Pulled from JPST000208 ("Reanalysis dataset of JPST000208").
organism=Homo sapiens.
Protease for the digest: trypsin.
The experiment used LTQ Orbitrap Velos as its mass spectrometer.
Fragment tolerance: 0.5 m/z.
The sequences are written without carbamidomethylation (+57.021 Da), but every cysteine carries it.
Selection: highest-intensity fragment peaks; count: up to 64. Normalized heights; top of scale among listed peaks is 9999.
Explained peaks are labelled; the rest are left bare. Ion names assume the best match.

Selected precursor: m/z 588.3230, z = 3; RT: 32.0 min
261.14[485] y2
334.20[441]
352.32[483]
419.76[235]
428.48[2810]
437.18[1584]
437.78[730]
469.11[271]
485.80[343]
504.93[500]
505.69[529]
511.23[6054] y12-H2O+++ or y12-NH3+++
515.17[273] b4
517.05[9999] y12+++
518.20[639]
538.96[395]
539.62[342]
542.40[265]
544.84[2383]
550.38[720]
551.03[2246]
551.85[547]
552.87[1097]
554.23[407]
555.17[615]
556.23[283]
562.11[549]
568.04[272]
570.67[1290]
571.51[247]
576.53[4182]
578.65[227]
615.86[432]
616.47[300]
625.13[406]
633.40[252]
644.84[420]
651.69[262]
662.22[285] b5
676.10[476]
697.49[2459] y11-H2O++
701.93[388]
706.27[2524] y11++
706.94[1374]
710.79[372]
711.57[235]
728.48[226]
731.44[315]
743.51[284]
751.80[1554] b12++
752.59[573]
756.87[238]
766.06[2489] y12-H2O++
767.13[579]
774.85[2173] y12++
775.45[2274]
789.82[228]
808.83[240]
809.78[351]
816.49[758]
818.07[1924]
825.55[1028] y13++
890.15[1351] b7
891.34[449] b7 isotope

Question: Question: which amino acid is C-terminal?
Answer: Lysine, symbol K.

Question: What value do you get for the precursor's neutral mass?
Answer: 1761.947 Da, calculated as (m/z − 1.00728) × 3.

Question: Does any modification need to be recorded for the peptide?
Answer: None to report.

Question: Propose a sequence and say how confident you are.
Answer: ITHYFIDLNKKENK, probability 0.99